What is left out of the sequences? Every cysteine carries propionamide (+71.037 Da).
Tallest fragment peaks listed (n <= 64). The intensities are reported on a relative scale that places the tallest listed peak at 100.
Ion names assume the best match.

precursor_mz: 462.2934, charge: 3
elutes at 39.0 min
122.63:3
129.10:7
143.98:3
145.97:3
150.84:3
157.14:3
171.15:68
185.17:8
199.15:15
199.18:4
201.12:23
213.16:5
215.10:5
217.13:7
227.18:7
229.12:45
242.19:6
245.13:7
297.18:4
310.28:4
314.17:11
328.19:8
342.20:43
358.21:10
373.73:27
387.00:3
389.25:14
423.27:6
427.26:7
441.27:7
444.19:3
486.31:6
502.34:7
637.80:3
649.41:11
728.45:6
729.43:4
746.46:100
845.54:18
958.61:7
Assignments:
389.25,y4
502.34,y5
649.41,y6
746.46,y7
373.73,y7(2+)
845.54,y8
423.27,y8(2+)
958.61,y9
199.15,b2
314.17,b3
427.26,b4
129.10,y1-18
729.43,y7-17
171.15,a2
185.17,int. LV-28
199.18,int. LL-28
201.12,int. DL-28
213.16,int. LV
215.10,int. VD
217.13,int. PF-28
227.18,int. LL
229.12,int. DL
242.19,int. LK
245.13,int. PF
328.19,int. VDL
342.20,int. DLL
358.21,int. PFL
441.27,int. VDLL
486.31,int. PFLK
Ranking:
1. VVDLLVPFLKGGK, probability 0.99
Modified residues: none | Precursor mass error: +6.8 ppm | Explained intensity: 93% | Bond coverage: 8 of 12 | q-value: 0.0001 | Precursor neutral mass: 1383.858 Da | Order taken from the database: K10-K13

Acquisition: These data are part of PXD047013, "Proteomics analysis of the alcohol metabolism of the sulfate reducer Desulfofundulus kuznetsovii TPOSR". Sample from Desulfofundulus sp. TPOSR. Experimental condition: strain: TPOSR (DSM 110707); genome: GCF_011393055.1; material: cells; treatment: lactate (20 mM) as electron donor; time: mid-exponential phase. The digestion used trypsin. The measurements used Orbitrap Exploris 480 as the mass spectrometer and HCD for fragmentation.